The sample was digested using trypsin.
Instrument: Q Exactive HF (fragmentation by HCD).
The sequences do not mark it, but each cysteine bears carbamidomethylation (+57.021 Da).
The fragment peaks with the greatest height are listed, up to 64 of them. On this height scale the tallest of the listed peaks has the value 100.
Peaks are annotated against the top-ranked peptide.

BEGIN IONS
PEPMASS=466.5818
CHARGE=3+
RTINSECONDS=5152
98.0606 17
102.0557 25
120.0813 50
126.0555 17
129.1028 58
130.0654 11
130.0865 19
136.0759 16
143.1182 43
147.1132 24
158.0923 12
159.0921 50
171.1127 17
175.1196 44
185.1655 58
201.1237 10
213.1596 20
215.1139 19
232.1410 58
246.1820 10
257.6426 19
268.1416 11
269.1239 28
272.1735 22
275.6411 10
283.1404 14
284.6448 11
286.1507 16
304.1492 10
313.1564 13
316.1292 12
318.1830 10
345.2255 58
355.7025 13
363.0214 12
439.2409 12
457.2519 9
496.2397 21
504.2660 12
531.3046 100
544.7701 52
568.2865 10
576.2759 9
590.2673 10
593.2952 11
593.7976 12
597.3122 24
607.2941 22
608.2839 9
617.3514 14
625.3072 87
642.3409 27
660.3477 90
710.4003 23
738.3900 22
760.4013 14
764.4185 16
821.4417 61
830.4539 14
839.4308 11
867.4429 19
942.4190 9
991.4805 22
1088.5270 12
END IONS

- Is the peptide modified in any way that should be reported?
  The answer is no.

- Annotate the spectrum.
  immonium E at 102.0557 | int IG-CO at 143.1182 | y1-NH3 at 158.0923 | immonium W at 159.0921 | int IG at 171.1127 | y1 at 175.1196 | int SL at 201.1237 | y2-NH3 at 215.1139 | y2 at 232.1410 | y4-NH3²⁺ at 257.6426 | b6-H2O²⁺ at 304.1492 | b6²⁺ at 313.1564 | int EW at 316.1292 | y3 at 345.2255 | y4 at 531.3046 | a6 at 597.3122 | b6-H2O at 607.2941 | b6-NH3 at 608.2839 | b6 at 625.3072 | y5-H2O at 642.3409 | y5 at 660.3477 | a7 at 710.4003 | b7 at 738.3900

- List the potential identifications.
  QSHGKSLEWIGR
Conf.: 0.99
Close rivals: none in contention

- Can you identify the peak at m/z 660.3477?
  m/z 660.3477 represents y5, namely the last 5 residues (EWIGR), charge 1+.